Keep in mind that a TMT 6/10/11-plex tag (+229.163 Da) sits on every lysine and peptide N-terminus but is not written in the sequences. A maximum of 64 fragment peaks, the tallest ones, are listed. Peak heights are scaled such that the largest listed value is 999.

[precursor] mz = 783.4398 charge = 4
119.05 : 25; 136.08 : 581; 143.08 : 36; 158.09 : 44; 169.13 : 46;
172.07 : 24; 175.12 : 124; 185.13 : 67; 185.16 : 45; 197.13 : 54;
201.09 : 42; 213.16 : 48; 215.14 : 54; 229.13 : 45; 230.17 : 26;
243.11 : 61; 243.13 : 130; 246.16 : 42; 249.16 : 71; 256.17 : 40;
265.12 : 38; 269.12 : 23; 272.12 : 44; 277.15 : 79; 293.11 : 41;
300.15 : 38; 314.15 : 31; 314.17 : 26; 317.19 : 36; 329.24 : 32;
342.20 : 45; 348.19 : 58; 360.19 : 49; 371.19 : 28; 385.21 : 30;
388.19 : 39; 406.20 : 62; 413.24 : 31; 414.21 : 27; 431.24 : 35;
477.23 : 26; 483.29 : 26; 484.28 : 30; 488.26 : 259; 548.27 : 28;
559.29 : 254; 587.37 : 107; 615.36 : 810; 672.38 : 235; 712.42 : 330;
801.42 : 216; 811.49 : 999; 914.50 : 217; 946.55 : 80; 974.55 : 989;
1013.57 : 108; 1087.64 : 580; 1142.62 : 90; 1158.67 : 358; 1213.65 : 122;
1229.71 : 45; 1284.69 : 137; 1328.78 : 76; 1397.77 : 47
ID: VGTGAPVYLAAVLEYLAAEVLELAGNAAR
Estimated probability: 99%
Mods: only the fixed ones
Monoisotopic mass: 3129.7277 Da
Cleavages seen: 23 of 28
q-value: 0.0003
Observed mass: 3129.730 Da
Order not shown by the fragments: G2-A5, L13-Y15
Peaks accounted for:
136.08  Imm-Y
143.08  internal AA
158.09  y1-17
169.13  internal PV-28
172.07  internal GN
175.12  y1
185.13  internal LA
185.16  internal VL-28
197.13  internal PV
201.09  internal AE
213.16  internal VL
215.14  internal LE-28
229.13  y2-17
230.17  cleaved tag
243.11  internal AGN
243.13  internal LE
246.16  y2
249.16  internal YL-28
256.17  internal LAA
265.12  internal EY-28
272.12  internal AAE
277.15  internal YL
293.11  internal EY
300.15  internal AEV
314.15  internal AGNA
314.17  internal ELA
317.19  y3
329.24  b1
342.20  internal VLE
348.19  internal YLA
360.19  internal PVY
371.19  internal AAEV
385.21  internal LAAE
388.19  internal LEY-18
406.20  internal LEY
413.24  internal AVLE
414.21  y4-17
431.24  y4
477.23  internal EYLA
488.26  y5
559.29  y6
587.37  a5
615.36  b5
672.38  y7
712.42  b6
801.42  y8
811.49  b7
914.50  y9
946.55  a8
974.55  b8
1013.57  y10
1087.64  b9
1142.62  y11
1158.67  b10
1213.65  y12
1229.71  b11
1284.69  y13
1328.78  b12
1397.77  y14

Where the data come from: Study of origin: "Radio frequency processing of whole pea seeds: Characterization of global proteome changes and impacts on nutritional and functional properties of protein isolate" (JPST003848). Material from Lathyrus oleraceus subsp. oleraceus was analysed. Sample conditions: material: seed protein isolate. The protein sample was treated with trypsin for digestion. Acquired on Q Exactive.